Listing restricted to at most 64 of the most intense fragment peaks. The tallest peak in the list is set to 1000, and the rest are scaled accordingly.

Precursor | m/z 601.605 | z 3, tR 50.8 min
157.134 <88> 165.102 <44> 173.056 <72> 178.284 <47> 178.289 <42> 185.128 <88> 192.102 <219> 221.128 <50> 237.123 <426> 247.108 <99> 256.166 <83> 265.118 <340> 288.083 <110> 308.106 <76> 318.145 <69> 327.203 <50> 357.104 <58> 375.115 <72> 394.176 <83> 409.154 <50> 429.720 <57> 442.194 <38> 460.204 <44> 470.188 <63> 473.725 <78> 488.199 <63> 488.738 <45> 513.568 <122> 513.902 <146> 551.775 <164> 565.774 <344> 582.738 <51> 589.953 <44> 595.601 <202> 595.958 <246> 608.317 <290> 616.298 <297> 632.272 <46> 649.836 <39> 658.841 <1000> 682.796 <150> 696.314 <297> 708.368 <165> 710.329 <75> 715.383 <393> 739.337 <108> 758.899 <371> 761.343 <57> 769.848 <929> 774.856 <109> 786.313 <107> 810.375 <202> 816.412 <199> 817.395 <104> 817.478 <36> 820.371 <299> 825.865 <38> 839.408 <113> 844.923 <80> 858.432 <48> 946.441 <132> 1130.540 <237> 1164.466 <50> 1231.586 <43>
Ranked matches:
1. YTFC(+57.02)TPGHMGGTAFQK 99%
Modifications: carbamidomethylation on C4
Calculated mass: 1801.7916 Da
Share of listed intensity explained: 44%
Backbone bonds with an ion: 8 of 15
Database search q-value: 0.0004
Protein: Inducible lysine decarboxylase (cadA, P0A9H4)
Residues: 145-160
Neutral mass: 1801.793 Da
Order taken from the database: P6-G7, G10-K16
Assigned peaks:
157.134 <88>[?] 165.102 <44>[?] 173.056 <72>[?] 178.284 <47>[?] 178.289 <42>[?] 185.128 <88>[?] 192.102 <219>[?] 221.128 <50>[?] 237.123 <426>[a2] 247.108 <99>[b2-H2O] 256.166 <83>[?] 265.118 <340>[b2] 288.083 <110>[?] 308.106 <76>[int FC(+57.02)] 318.145 <69>[?] 327.203 <50>[?] 357.104 <58>[?] 375.115 <72>[?] 394.176 <83>[b3-H2O] 409.154 <50>[int TFC(+57.02)] 429.720 <57>[?] 442.194 <38>[?] 460.204 <44>[?] 470.188 <63>[?] 473.725 <78>[?] 488.199 <63>[?] 488.738 <45>[y9^2] 513.568 <122>[y14^3] 513.902 <146>[y14^3+i] 551.775 <164>[?] 565.774 <344>[y11^2] 582.738 <51>[?] 589.953 <44>[?] 595.601 <202>[p-H2O^3] 595.958 <246>[?] 608.317 <290>[?] 616.298 <297>[y12^2] 632.272 <46>[?] 649.836 <39>[?] 658.841 <1000>[?] 682.796 <150>[?] 696.314 <297>[y13^2] 708.368 <165>[y7] 710.329 <75>[?] 715.383 <393>[?] 739.337 <108>[?] 758.899 <371>[?] 761.343 <57>[?] 769.848 <929>[y14^2] 774.856 <109>[?] 786.313 <107>[?] 810.375 <202>[?] 816.412 <199>[?] 817.395 <104>[?] 817.478 <36>[?] 820.371 <299>[y15^2] 825.865 <38>[?] 839.408 <113>[y8] 844.923 <80>[?] 858.432 <48>[?] 946.441 <132>[?] 1130.540 <237>[y11] 1164.466 <50>[?] 1231.586 <43>[y12]

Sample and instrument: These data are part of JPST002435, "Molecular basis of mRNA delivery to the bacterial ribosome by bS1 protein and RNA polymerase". The biological material was derived from Escherichia coli. The sample: fraction: peptide SEC fraction 11. The protease here was trypsin. The data come from Orbitrap Fusion Lumos.